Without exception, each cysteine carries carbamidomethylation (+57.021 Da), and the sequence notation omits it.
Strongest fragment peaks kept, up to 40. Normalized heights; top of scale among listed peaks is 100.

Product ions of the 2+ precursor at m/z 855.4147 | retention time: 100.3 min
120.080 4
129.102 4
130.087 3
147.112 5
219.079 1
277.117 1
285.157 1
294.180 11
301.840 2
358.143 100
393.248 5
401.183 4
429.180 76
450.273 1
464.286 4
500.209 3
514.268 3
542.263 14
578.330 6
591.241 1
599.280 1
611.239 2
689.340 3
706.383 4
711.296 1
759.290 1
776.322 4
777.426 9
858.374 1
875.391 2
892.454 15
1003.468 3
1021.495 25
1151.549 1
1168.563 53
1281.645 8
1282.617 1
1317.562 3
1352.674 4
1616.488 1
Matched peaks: 147.112 y1+ +K, 294.180 y2+ +F, 393.248 y3+ +V, 464.286 y4+ +A, 578.330 y5+ +N, 706.383 y6+ +Q, 777.426 y7+ +A, 892.454 y8+ +D, 1021.495 y9+ +E, 1168.563 y10+ +F, 1281.645 y11+ +L, 1352.674 y12+ +A, 358.143 b3+ +(pyro)-EVM(ox), 429.180 b4+ +A, 542.263 b5+ +L, 689.340 b6+ +F, 1317.562 b12+, 129.102 y1-H2O+, 130.087 y1-NH3+, 401.183 a4+, 514.268 a5+, 219.079 int(M(ox)A), 277.117 int(FE), 285.157 int(NAV), 120.080 imm F
Match: (pyro)-EVM(ox)ALFEDAQNAVFK
Assignment confidence: favoured
Lower-ranked matches: none in contention
Observed mass: 1708.815 Da

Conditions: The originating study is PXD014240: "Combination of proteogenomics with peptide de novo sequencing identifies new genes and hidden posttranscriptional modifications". Sample species: Sordaria macrospora. Recorded for this sample: strain: R19027 (wild type); genotype: wild type; genome: PRJNA391581; material: mycelium; time: 7 days; medium: BMM liquid medium; method: trypsin digestion, pH 8. Digest: trypsin.